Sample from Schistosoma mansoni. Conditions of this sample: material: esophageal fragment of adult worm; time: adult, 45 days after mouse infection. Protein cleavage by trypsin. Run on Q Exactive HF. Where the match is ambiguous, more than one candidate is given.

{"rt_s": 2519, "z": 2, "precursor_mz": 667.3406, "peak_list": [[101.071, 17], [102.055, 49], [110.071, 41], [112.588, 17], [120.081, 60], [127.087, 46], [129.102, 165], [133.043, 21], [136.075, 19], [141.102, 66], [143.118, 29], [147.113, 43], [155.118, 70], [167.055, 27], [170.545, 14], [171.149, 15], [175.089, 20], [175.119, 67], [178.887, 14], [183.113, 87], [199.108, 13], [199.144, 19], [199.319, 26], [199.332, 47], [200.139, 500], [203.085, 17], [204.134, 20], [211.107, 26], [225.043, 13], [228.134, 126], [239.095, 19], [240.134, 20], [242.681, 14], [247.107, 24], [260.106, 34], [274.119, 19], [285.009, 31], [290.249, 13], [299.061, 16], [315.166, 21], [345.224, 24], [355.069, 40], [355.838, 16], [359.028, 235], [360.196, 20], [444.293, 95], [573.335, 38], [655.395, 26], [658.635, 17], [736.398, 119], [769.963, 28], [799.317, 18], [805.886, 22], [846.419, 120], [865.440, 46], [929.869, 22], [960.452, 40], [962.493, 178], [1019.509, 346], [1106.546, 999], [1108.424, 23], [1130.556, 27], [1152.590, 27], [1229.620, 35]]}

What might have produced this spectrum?
NISGPEYEVVAR (very high)

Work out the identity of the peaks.
immonium E = 102.055; immonium Y = 136.075; VV-28 internal = 171.149; y1 = 175.119; VV internal = 199.144; a2 = 200.139; b2-17 = 211.107; b2 = 228.134; b3 = 315.166; y3 = 345.224; y4 = 444.293; y5 = 573.335; y6 = 736.398; y7 = 865.440; y8 = 962.493; y9 = 1019.509; y10 = 1106.546

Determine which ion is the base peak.
That peak, m/z 1106.546, is y10: the last 10 residues (SGPEYEVVAR), charge 1+.

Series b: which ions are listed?
b2 and b3.

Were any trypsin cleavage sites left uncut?
There are none.